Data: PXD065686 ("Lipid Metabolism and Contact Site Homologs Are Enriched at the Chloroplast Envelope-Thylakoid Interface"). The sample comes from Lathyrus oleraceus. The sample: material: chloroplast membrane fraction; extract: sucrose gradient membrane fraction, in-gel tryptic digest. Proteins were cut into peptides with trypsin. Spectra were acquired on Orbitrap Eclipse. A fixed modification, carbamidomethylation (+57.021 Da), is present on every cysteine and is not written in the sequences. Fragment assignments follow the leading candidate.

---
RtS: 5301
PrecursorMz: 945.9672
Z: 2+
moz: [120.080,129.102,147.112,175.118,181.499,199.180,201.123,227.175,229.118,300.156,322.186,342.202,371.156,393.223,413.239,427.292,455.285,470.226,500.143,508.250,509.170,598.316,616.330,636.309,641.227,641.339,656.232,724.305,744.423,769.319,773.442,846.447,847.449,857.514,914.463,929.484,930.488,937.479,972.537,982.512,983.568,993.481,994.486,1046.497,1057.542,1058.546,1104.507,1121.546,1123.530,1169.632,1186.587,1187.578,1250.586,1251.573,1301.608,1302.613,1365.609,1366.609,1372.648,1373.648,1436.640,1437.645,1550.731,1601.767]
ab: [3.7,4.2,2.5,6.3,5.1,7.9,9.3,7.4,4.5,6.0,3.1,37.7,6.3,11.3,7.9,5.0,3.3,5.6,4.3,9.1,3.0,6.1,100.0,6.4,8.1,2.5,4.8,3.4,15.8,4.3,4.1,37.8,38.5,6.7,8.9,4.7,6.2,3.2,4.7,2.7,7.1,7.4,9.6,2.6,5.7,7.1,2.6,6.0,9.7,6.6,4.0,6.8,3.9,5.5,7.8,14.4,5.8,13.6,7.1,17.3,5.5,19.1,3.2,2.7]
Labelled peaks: 175.118 is y1 +R, 322.186 is y2 +F, 393.223 is y3 +A, 508.250 is y4 +D, 636.309 is y5 +Q, 846.447 is y7 +PL, 993.481 is y8 +M[Oxidation], 1121.546 is y9 +Q, 1250.586 is y10 +E, 1365.609 is y11 +D, 1436.640 is y12 +A, 227.175 is b2 +LL, 342.202 is b3 +D, 455.285 is b4 +I, 929.484 is y8-CH4SO, 1057.542 is y9-CH4SO, 1104.507 is y9-NH3, 1186.587 is y10-CH4SO, 1301.608 is y11-CH4SO, 1372.648 is y12-CH4SO, 199.180 is a2, 427.292 is a4, 300.156 is internal DIA, 413.239 is internal LDIA, 120.080 is imm(F), 847.449 is y7 iso1, 1058.546 is y9-CH4SO iso1
Candidates:
  LLDIADEQM[Oxidation]PLQDAFR, 99%
Modified residues: oxidation on M9
Molecular formula: C82H131N21O28S
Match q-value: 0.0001